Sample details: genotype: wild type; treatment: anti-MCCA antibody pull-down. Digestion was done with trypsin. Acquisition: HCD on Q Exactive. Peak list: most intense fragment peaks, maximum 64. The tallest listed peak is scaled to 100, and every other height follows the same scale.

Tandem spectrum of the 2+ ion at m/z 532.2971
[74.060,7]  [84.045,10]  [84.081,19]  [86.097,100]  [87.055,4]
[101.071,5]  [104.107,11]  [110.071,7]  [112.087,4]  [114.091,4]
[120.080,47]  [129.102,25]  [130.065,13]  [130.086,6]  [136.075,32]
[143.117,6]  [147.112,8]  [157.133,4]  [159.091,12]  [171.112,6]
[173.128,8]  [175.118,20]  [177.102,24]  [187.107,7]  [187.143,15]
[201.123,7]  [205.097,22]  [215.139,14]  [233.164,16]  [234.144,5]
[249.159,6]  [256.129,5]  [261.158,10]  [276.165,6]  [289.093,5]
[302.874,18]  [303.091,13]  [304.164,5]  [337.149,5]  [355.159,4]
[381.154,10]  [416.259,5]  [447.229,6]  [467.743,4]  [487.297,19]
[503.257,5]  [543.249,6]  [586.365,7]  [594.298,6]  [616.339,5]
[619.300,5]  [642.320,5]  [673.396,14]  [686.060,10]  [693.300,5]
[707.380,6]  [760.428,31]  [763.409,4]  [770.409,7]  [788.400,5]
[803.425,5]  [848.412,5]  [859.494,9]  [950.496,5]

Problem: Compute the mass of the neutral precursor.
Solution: 1062.580 Da; that is (m/z − 1.00728) times 2.

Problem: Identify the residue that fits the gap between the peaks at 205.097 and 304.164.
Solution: A difference of 99.067 is observed; it matches valine (V), residue mass 99.068.

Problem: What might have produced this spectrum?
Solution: GFVSSVAAVAR 99%

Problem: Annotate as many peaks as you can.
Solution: 112.087: immonium R-NH3, 120.080: immonium F, 175.118: y1, 177.102: a2, 205.097: b2, 304.164: b3, 416.259: y4, 487.297: y5, 586.365: y6, 673.396: y7, 760.428: y8, 859.494: y9

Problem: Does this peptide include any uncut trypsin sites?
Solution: None were missed.

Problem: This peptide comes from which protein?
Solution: Solute carrier family 25 member 34 (Slc25a34, A2ADF7), residues 66 to 76.